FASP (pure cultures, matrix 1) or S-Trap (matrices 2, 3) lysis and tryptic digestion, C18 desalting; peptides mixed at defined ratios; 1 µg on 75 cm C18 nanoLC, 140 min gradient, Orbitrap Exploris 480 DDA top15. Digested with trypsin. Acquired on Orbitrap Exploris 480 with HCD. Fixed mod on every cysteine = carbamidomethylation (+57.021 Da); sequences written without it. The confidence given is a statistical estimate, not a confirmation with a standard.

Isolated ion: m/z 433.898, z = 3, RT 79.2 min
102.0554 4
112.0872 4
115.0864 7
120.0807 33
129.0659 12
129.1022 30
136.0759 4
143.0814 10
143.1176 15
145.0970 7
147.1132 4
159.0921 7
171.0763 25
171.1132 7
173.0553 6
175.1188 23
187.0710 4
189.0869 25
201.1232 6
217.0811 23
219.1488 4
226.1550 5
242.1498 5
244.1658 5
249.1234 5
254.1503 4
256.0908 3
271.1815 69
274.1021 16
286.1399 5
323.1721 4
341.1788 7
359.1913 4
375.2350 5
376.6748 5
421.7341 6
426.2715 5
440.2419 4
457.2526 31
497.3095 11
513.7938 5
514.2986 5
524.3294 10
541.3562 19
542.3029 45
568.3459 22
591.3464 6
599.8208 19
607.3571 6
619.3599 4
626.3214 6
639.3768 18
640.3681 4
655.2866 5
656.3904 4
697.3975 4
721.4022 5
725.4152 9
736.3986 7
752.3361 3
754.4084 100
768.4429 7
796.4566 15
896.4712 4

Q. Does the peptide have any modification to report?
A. The answer is no.

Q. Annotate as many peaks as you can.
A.
R-NH3 immonium: 112.0872
W immonium: 159.0921
y1: 175.1188
a2: 189.0869
b2: 217.0811
int(GIA): 242.1498
b3-H2O: 256.0908
y4(2+): 271.1815
b3: 274.1021
int(DGI): 286.1399
y6(2+): 421.7341
y7(2+): 457.2526
y8(2+): 513.7938
y8(2+) isotope: 514.2986
y4-NH3: 524.3294
y4: 541.3562
y9(2+): 542.3029
y10(2+): 599.8208
y7-NH3: 896.4712

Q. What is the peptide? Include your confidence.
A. TDGIAWDPLRR (99%)

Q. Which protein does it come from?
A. Polysaccharide deacetylase (pRL110068, Q1M6W9, Rhizobium johnstonii), residues 2 to 12; number of other genes with the same peptide: 2.

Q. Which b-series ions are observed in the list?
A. b2 and b3.